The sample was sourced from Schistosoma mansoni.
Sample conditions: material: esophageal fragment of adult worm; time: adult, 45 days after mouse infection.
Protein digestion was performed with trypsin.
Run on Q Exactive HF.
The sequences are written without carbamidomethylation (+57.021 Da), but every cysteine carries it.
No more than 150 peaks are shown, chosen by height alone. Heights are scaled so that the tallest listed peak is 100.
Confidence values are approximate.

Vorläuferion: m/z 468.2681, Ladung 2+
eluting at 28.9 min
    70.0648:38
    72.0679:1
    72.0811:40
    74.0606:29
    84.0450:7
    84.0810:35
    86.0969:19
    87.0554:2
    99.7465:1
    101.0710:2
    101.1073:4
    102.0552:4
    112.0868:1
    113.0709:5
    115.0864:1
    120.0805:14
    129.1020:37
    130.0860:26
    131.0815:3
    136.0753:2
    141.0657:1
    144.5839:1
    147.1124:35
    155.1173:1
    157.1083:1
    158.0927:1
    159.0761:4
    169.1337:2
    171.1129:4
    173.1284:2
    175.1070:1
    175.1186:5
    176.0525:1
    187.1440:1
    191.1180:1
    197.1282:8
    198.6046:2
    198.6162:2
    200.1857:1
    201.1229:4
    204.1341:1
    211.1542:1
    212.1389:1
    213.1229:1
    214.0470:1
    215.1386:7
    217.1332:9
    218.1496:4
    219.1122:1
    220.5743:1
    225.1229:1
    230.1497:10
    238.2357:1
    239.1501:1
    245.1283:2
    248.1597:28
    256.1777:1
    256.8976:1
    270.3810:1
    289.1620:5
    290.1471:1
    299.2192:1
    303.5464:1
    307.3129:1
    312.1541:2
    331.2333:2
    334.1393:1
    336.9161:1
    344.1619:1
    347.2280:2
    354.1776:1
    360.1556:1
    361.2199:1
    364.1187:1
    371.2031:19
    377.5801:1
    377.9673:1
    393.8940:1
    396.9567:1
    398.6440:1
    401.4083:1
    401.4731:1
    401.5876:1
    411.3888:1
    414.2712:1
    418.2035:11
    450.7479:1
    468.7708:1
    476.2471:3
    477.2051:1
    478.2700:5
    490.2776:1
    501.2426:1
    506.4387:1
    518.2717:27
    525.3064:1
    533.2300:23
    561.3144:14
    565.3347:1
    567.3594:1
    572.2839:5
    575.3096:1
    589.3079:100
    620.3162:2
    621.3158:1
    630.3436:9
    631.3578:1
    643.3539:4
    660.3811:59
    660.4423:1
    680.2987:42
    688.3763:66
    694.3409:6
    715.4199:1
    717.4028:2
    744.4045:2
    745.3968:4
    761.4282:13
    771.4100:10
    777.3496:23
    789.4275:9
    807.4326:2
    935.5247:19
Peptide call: RVDFAVTK (confidence 99%)
Mods: none
Calculated monoisotopic mass: 934.5236 Da
Error: -2.1 ppm
Explained intensity: 66%
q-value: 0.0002
Protein match: Coatomer subunit alpha (A0A5K4F234)
Residues: 364-371
Protein's organism: Schistosoma mansoni
Precursor neutral mass: 934.522 Da
Order not shown by the fragments: R1-V2
Ion assignments:
| m/z | ion |
|---|---|
| 147.11 | y1 +K |
| 248.16 | y2 +T |
| 347.23 | y3 +V |
| 565.33 | y5 +FA |
| 256.18 | b2 +RV |
| 371.20 | b3 +D |
| 518.27 | b4 +F |
| 589.31 | b5 +A |
| 688.38 | b6 +V |
| 789.43 | b7 +T |
| 129.10 | y1-H2O |
| 130.09 | y1-NH3 |
| 230.15 | y2-H2O |
| 201.12 | y4-NH3^2 |
| 239.15 | b2-NH3 |
| 354.18 | b3-NH3 |
| 501.24 | b4-NH3 |
| 572.28 | b5-NH3 |
| 771.41 | b7-H2O |
| 490.28 | a4 |
| 561.31 | a5 |
| 660.38 | a6 |
| 761.43 | a7 |
| 935.52 | p |
| 171.11 | AV internal |
| 191.12 | FA-CO internal |
| 219.11 | FA internal |
| 334.14 | DFA internal |
| 72.08 | V immonium |
| 74.06 | T immonium |
| 84.08 | K-NH3 immonium |
| 101.11 | K immonium |
| 112.09 | R-NH3 immonium |
| 120.08 | F immonium |
Further peaks fit a co-eluting peptide: GTPFDENR (2+), giving b2 159.08, y1 175.12, y2 289.16, y3 418.20, y4 533.23, y5 680.30, y6 777.35